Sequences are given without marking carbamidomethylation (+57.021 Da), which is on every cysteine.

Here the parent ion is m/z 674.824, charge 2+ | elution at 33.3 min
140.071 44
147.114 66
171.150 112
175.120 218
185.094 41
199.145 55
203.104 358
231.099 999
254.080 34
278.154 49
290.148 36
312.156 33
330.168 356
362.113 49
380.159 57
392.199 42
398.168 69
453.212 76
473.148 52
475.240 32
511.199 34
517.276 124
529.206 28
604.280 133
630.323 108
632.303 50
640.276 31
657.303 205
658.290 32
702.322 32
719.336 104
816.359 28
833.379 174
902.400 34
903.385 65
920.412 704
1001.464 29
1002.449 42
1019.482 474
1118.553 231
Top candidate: TEVVSNSDQVDR
Match probability: 99%
Formula: C53H89N17O24; Intensity explained: 78%; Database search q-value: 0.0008; Measured neutral mass: 1347.633 Da; Order not fixed by the main ion series: T1-E2, Q9-V10
What each peak is: {"171.150": "int(VV-CO)", "175.120": "y1", "199.145": "int(VV)", "203.104": "a2", "231.099": "b2", "290.148": "y2", "312.156": "b3-H2O", "330.168": "b3", "517.276": "y4", "632.303": "y5", "719.336": "y6", "816.359": "y7-NH3", "833.379": "y7", "902.400": "y8-H2O", "903.385": "y8-NH3", "920.412": "y8", "1001.464": "y9-H2O", "1002.449": "y9-NH3", "1019.482": "y9", "1118.553": "y10"}

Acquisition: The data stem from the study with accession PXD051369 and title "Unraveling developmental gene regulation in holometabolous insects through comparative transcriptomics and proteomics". Material from Bombyx mori was analysed. Conditions of this sample: material: whole animal; time: egg, freshly laid (white); stage: egg. Digestion was done with trypsin. The spectra come from Orbitrap Exploris 480, and fragmentation was by HCD.